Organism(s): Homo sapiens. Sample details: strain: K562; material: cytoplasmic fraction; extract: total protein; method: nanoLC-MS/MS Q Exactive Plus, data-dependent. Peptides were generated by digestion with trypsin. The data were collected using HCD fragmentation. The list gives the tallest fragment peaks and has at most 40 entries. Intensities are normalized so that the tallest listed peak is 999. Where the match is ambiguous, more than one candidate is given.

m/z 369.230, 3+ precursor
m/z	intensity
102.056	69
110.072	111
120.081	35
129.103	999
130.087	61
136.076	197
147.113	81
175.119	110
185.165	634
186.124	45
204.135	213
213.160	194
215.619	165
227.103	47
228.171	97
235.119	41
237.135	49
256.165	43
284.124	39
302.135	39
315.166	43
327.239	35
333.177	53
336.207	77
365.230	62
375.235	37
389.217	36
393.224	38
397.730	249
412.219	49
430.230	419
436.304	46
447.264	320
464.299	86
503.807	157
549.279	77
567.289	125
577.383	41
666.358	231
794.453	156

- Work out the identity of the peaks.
  m/z 147.11: y1
m/z 204.14: y2
m/z 333.18: y3
m/z 430.23: y4
m/z 215.62: y4^2+
m/z 567.29: y5
m/z 666.36: y6
m/z 794.45: y7
m/z 397.73: y7^2+
m/z 447.26: y8^2+
m/z 503.81: y9^2+
m/z 336.21: y9^3+
m/z 213.16: b2
m/z 129.10: y1-18
m/z 130.09: y1-17
m/z 186.12: y2-18
m/z 315.17: y3-18
m/z 412.22: y4-18
m/z 549.28: y5-18
m/z 389.22: y7-17^2+
m/z 185.17: a2
m/z 227.10: int(PE)
m/z 228.17: int(VK)
m/z 235.12: int(HP)
m/z 237.14: int(VH)
m/z 284.12: int(PEG)
m/z 327.24: int(VKV)
m/z 365.23: int(KVH)
m/z 464.30: int(VKVH)
m/z 102.06: imm(E)
m/z 110.07: imm(H)

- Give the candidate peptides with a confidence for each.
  {"VLVKVHPEGK": 0.99}